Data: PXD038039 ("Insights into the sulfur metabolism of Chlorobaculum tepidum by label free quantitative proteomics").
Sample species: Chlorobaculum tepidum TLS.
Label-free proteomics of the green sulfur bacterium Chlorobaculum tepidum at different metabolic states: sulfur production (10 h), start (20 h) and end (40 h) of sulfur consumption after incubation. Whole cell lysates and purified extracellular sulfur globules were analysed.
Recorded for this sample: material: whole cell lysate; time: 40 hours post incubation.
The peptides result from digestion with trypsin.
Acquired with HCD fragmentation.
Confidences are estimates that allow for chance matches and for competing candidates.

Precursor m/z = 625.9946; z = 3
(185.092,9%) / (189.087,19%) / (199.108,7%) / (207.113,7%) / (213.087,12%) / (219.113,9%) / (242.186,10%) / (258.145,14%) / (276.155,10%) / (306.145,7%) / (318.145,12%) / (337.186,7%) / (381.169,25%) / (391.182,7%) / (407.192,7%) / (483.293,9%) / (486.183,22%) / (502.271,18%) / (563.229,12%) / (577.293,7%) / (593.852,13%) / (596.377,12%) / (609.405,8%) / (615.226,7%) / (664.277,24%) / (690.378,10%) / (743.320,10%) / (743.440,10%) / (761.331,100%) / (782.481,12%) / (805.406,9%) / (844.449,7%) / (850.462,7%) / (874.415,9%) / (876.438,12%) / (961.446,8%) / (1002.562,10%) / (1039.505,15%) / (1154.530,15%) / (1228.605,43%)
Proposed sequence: TSFALKPGISLPTGDDEK [0.99]
Mods: none | Precursor error: -0.3 ppm | Explained intensity: 70% | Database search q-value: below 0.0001 | Taxon: Chlorobaculum tepidum | Measured neutral mass: 1874.962 Da | Stretches of unproven order: T1-S2, F3-A4, L5-K6, P7-I9, G14-D15, E17-K18
What each peak is: 189.087 [b2] | 199.108 [internal-PT] | 219.113 [internal-FA] | 242.186 [internal-LK] | 258.145 [y2-H2O] | 276.155 [y2] | 306.145 [internal-SFA] | 318.145 [b3-H2O] | 381.169 [y7(2+)] | 391.182 [y3] | 407.192 [b4] | 486.183 [internal-PTGDD] | 502.271 [b5-H2O] | 563.229 [y5] | 615.226 [internal-PTGDDE] | 664.277 [y6] | 743.320 [y7-H2O] | 761.331 [y7] | 844.449 [y16(2+)] | 874.415 [y8] | 961.446 [y9] | 1002.562 [b10] | 1228.605 [y12]